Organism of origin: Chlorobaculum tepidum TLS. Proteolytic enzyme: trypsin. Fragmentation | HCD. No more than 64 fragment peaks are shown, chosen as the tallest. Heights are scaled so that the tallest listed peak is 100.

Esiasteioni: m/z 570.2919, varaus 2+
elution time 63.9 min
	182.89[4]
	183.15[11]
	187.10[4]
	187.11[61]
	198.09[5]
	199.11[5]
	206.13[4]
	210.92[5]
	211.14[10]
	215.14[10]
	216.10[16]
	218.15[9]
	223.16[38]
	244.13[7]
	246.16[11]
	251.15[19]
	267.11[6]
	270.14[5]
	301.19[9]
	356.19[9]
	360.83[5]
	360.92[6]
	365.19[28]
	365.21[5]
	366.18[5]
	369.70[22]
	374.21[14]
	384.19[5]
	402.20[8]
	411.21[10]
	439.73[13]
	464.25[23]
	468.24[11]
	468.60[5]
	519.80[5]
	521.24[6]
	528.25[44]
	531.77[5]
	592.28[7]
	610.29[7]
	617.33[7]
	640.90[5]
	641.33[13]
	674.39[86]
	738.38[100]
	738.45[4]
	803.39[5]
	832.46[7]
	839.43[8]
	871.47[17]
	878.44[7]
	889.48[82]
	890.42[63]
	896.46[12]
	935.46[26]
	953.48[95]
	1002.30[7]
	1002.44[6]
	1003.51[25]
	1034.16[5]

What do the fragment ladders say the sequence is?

Charge 2+ and m/z 570.2919 put the neutral mass of the precursor at 1138.569 Da.

y-ion ladder, read starting at the C-terminus, from H2O plus a proton (19.018):
y2 218.15: +199.13 = a gap, perhaps A + K
y3 365.19: +147.04 = M(+15.99)
y4 528.25: +163.06 = Y
y5 641.33: +113.08 = L/I
y6 738.38: +97.05 = P
y7 839.43: +101.05 = T
y8 896.46: +57.03 = G
y9 953.48: +57.02 = G
Remainder from the last y ion to MH+: 186.10 = a gap, perhaps W, or S + V

Starting from a proton (1.007), the b series reads from the N-terminus:
b2 187.11: +186.10 = a gap, perhaps S + V
b3 244.13: +57.02 = G
b5 402.20: +158.07 = a gap, perhaps A + S, or G + T

These steps get as far as <gap 186.10>GGTPLYM[Oxidation]<gap 199.13>, leaving the gaps open. Leu and Ile weigh the same, so both are written L.

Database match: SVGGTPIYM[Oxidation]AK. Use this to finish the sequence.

186.10 Da is SV, whose residues add up to 186.100.
199.13 Da is AK, whose residues add up to 199.132.
Its calculated mass is 1138.569 Da, and the precursor gives 1138.569.

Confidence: almost certain, 99%
Annotated peaks:
218.15	y2
365.19	y3
528.25	y4
641.33	y5
738.38	y6
369.70	y6^2+
839.43	y7
896.46	y8
953.48	y9
187.11	b2
244.13	b3
402.20	b5
301.19	y3-CH4SO
464.25	y4-CH4SO
674.39	y6-CH4SO
411.21	y7-H2O^2+
832.46	y8-CH4SO
878.44	y8-H2O
439.73	y8-H2O^2+
889.48	y9-CH4SO
935.46	y9-H2O
468.24	y9-H2O^2+
384.19	b5-H2O
183.15	int PI-CO
198.09	int GGT-H2O
199.11	int TP
211.14	int PI
216.10	int GGT
374.21	int PIY
521.24	int PIYM[Oxidation]
592.28	int PIYM[Oxidation]A